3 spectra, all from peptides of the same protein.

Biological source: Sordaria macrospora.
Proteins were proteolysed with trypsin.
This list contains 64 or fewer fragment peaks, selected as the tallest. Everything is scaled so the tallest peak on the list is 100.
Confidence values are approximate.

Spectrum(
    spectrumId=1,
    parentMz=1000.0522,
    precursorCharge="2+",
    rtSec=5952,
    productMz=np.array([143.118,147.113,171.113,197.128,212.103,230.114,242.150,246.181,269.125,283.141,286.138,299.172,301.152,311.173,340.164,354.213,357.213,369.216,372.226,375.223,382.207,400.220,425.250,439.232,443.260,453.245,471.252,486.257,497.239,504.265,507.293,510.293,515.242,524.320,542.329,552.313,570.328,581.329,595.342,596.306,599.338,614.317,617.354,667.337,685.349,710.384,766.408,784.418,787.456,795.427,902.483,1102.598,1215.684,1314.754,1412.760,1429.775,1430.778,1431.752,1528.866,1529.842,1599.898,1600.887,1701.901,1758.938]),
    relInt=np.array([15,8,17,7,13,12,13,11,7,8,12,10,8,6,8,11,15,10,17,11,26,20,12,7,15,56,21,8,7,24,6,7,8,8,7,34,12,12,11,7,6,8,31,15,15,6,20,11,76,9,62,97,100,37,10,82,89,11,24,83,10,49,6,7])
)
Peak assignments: 147.113 y1, 246.181 y2, 375.223 y3, 504.265 y4, 617.354 y5, 787.456 y7, 902.483 y8, 1102.598 y10, 1215.684 y11, 1314.754 y12, 1429.775 y13, 1528.866 y14, 1599.898 y15, 171.113 b2, 242.150 b3, 299.172 b4, 400.220 b5, 471.252 b6, 570.328 b7, 685.349 b8, 784.418 b9, 357.213 y3-H2O, 486.257 y4-H2O, 599.338 y5-H2O, 1412.760 y13-NH3, 382.207 b5-H2O, 453.245 b6-H2O, 552.313 b7-H2O, 667.337 b8-H2O, 766.408 b9-H2O, 143.118 a2, 372.226 a5, 443.260 a6, 542.329 a7, 212.103 int(AGT-H2O), 230.114 int(AGT), 286.138 int(AVD), 301.152 int(AGTA), 1430.778 y13 iso1
Best match: GLAGTAVDVLTVDGLLEEVK (0.99)

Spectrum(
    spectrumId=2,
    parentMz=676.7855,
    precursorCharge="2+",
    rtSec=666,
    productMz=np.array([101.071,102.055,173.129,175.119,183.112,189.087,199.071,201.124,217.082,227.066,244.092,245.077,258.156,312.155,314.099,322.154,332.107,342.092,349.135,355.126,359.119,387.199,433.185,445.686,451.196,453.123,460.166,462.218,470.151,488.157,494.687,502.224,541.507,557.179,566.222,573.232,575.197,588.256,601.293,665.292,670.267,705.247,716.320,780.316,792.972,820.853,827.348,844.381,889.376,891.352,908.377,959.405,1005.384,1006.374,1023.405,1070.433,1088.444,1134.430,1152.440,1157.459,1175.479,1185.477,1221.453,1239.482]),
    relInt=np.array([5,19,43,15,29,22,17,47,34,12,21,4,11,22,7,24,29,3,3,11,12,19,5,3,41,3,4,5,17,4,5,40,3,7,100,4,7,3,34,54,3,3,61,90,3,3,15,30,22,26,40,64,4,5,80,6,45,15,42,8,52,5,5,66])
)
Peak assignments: 175.119 y1, 322.154 y2, 451.196 y3, 566.222 y4, 665.292 y5, 780.316 y6, 908.377 y7, 1023.405 y8, 1152.440 y9, 1239.482 y10, 201.124 b2, 258.156 y2-CH4SO, 387.199 y3-CH4SO, 433.185 y3-H2O, 502.224 y4-CH4SO, 601.293 y5-CH4SO, 716.320 y6-CH4SO, 844.381 y7-CH4SO, 891.352 y7-NH3, 445.686 y7-H2O++, 959.405 y8-CH4SO, 1005.384 y8-H2O, 1006.374 y8-NH3, 1088.444 y9-CH4SO, 1134.430 y9-H2O, 1175.479 y10-CH4SO, 183.112 b2-H2O, 312.155 b3-H2O, 670.267 b6-H2O, 173.129 a2, 189.087 int(SE-CO), 199.071 int(SE-H2O), 217.082 int(SE), 227.066 int(ED-H2O), 244.092 int(DQ), 245.077 int(ED), 314.099 int(SED-H2O), 332.107 int(SED), 359.119 int(DQD), 460.166 int(SEDQ), 101.071 Imm-Q, 102.055 Imm-E
Best match: ISEDQDVDEM[+15.9949]R (0.99)

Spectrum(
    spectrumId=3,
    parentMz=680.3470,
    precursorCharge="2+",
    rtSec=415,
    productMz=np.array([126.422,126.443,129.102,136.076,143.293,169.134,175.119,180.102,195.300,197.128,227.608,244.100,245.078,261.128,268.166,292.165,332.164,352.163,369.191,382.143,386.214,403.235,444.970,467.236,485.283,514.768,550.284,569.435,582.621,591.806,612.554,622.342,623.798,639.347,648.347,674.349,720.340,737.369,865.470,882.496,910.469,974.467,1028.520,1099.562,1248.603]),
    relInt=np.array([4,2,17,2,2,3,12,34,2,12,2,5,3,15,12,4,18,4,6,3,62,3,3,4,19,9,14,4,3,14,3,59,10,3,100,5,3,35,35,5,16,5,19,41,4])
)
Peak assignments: 175.119 y1, 386.214 y3, 485.283 y4, 622.342 y5, 737.369 y6, 369.191 y6++, 865.470 y7, 1028.520 y8, 514.768 y8++, 1099.562 y9, 550.284 y9++, 623.798 y10++, 261.128 b2, 332.164 b3, 974.467 b8, 591.806 y10-CH4SO++, 197.128 b2-CH4SO, 268.166 b3-CH4SO, 674.349 b6-CH4SO, 720.340 b6-H2O, 648.347 precursor-CH4SO++, 292.165 int(YK), 352.163 int(DHV), 382.143 int(M[+15.9949]AY), 136.076 Imm-Y
Best match: LM[+15.9949]AYKDHVPNR (0.99)

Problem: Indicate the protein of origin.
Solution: Peptidase M20 domain-containing protein 2 (SMACR_07765, A0A8S8ZP68).

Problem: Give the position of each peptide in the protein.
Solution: LMAYKDHVPNR (318-328), ISEDQDVDEMR (363-373), GLAGTAVDVLTVDGLLEEVK (431-450).

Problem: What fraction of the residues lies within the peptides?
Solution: They account for 42 of the protein's 461 residues (9%).